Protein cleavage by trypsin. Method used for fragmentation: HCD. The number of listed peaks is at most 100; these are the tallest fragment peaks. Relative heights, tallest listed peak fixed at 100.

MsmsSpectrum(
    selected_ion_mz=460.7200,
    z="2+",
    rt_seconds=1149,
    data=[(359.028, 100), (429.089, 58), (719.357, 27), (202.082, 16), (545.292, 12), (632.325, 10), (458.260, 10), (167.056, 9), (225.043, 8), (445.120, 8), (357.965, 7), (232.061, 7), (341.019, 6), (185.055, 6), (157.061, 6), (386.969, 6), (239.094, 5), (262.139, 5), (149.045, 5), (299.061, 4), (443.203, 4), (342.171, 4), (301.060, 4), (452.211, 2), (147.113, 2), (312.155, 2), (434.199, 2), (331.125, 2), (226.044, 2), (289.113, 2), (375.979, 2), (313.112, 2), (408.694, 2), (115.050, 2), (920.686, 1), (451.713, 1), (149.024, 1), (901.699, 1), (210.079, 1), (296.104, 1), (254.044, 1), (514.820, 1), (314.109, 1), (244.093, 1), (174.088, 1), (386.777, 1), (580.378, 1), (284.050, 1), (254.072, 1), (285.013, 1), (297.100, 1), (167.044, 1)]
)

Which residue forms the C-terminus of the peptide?
K, lysine.

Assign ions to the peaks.
y1 = 147.113 | a2 = 174.088 | b2-NH3 = 185.055 | b2 = 202.082 | y2 = 262.139 | b3 = 289.113 | internal PVD = 312.155 | y8-NH3^2 = 408.694 | prec-H2O^2 = 451.713 | prec-NH3^2 = 452.211 | y4 = 458.260 | y5 = 545.292 | y6 = 632.325 | y7 = 719.357

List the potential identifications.
SNSSSPVDK [99%]

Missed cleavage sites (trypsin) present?
No missed cleavages.

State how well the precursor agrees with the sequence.
With a calculated m/z of 460.7196, the error comes to +0.8 ppm.